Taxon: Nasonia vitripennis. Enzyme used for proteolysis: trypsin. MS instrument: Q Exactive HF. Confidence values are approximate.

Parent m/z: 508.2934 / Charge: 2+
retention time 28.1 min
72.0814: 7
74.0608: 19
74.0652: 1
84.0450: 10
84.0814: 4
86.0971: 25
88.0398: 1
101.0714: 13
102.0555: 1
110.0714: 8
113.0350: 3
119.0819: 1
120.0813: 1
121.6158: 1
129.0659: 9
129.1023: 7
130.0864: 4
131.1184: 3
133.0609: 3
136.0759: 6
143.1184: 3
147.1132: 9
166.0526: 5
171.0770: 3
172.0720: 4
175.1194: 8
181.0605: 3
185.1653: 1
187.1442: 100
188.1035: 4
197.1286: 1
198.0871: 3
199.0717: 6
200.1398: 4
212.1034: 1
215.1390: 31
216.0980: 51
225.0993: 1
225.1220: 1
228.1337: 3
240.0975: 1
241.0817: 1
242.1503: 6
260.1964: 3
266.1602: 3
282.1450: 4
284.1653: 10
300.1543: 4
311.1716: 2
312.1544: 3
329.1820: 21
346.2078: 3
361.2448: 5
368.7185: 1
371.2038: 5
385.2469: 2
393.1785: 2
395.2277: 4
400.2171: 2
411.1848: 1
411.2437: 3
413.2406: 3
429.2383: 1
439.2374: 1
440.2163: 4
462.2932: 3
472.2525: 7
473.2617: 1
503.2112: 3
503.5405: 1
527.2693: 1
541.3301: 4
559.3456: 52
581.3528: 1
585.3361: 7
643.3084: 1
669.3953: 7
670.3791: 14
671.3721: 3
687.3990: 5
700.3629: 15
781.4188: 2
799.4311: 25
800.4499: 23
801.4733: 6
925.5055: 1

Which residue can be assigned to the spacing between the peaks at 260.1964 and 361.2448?
The interval measures 101.0484 and matches threonine (T), residue mass 101.0477.

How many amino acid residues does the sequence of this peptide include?
Residues: 9.

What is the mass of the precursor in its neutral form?
1014.572 Da; that is (m/z − 1.00728) times 2.

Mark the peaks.
74.0608 -> a1 | 84.0450 -> immonium Q-NH3 | 84.0814 -> immonium K-NH3 | 86.0971 -> immonium L/I | 101.0714 -> immonium Q | 129.1023 -> y1-H2O | 130.0864 -> y1-NH3 | 147.1132 -> y1 | 188.1035 -> a2 | 198.0871 -> b2-H2O | 199.0717 -> b2-NH3 | 216.0980 -> b2 | 260.1964 -> y2 | 282.1450 -> PTT-H2O internal | 300.1543 -> PTT internal | 311.1716 -> b3-H2O | 312.1544 -> b3-NH3 | 329.1820 -> b3 | 361.2448 -> y3 | 413.2406 -> PTTI internal | 440.2163 -> b4-NH3 | 462.2932 -> y4 | 541.3301 -> y5-H2O | 559.3456 -> y5 | 669.3953 -> y6-H2O | 670.3791 -> y6-NH3 | 687.3990 -> y6

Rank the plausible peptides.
{"TNLQPTTIK": 0.99}
Likely also present: TIVDITSHK (2+, m/z 507.29): 215.1390 -> b2 | 371.2038 -> y3 | 472.2525 -> y4 | 585.3361 -> y5 | 700.3629 -> y6 | 799.4311 -> y7